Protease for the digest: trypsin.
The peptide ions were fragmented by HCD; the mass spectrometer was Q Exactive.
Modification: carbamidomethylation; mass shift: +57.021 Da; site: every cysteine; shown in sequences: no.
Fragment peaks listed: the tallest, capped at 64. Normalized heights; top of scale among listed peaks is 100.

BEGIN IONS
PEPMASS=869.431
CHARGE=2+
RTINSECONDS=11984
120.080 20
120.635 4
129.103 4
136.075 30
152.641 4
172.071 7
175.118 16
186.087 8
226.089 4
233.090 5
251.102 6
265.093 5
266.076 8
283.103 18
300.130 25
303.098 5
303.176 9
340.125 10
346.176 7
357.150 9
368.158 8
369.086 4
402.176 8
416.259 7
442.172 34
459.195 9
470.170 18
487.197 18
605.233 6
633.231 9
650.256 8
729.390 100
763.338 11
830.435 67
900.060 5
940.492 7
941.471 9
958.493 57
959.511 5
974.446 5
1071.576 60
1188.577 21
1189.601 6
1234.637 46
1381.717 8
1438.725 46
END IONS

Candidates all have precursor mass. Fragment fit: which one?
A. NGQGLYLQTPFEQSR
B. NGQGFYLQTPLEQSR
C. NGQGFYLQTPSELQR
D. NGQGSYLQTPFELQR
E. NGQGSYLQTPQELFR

Choice C, NGQGFYLQTPSELQR. The matched b and y ions number 6 for A, 11 for B, 13 for C, 8 for D and 6 for E.

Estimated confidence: 99%
Ions assigned: y6 729.390, y7 830.435, y9 1071.576, y8 958.493, y10 1234.637, y12 1438.725, imm. Y 136.075, b3 300.130, imm. F 120.080, b5-17 487.197, b3-17 283.103, y1 175.118, b7-17 763.338, b4-17 340.125, y8-17 941.471, b4 357.150, y2 303.176, b6-17 650.256, int(GQ) 186.087, int(GFY) 368.158, y11 1381.717, y3 416.259, b2 172.071